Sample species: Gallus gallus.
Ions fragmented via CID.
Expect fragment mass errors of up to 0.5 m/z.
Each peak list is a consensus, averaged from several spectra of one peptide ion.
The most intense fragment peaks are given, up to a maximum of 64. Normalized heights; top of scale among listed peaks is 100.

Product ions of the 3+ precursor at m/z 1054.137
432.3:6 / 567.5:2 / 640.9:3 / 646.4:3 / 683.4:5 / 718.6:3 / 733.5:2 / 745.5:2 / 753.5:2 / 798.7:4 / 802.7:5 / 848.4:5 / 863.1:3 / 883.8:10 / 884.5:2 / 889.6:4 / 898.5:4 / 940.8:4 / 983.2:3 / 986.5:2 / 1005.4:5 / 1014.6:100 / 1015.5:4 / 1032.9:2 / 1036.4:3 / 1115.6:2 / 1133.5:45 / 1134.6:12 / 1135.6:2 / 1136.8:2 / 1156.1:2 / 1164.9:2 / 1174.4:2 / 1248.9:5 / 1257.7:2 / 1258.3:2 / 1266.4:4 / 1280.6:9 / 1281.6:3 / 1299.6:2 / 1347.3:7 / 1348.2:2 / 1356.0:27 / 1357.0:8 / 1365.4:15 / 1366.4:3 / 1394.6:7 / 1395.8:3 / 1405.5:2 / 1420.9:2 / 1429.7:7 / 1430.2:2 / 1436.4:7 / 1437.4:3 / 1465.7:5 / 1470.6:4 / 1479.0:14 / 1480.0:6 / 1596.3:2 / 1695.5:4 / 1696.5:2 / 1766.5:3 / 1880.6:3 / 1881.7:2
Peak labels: 640.9 is y12++ | 646.4 is y6 | 848.4 is b14++ | 863.1 is y16++ | 883.8 is b15++ | 898.5 is y17++ | 940.8 is b16++ | 1005.4 is b17-H2O++ | 1014.6 is b17++ | 1036.4 is y10 | 1115.6 is y11-H2O | 1133.5 is y11 | 1134.6 is y11 isotope | 1164.9 is b20++ | 1248.9 is b22-H2O++ | 1266.4 is b10 | 1280.6 is y12 | 1281.6 is y12 isotope | 1299.6 is b23-H2O++ | 1347.3 is b11-H2O | 1348.2 is b11-H2O isotope | 1356.0 is b24-H2O++ | 1365.4 is b11 | 1366.4 is b11 isotope | 1394.6 is y13 | 1429.7 is b25++ | 1436.4 is b12 | 1437.4 is b12 isotope | 1465.7 is y14 | 1479.0 is b26++ | 1695.5 is b14 | 1696.5 is b14 isotope | 1766.5 is b15 | 1880.6 is b16 | 1881.7 is b16 isotope
Best match: EGQC[+57.0215]C[+57.0215]SQC[+57.0215]QQVAC[+57.0215]VANFPFGSVTIEVGK
Match confidence: high, 99%
Molecular formula: C131H206N38O45S4; Theoretical neutral mass: 3159.3882 Da; Bond coverage: 12 of 27; Source protein: Mucin-5B (MUC5B, Q98UI9); Location: 1929-1956; Organism: Gallus gallus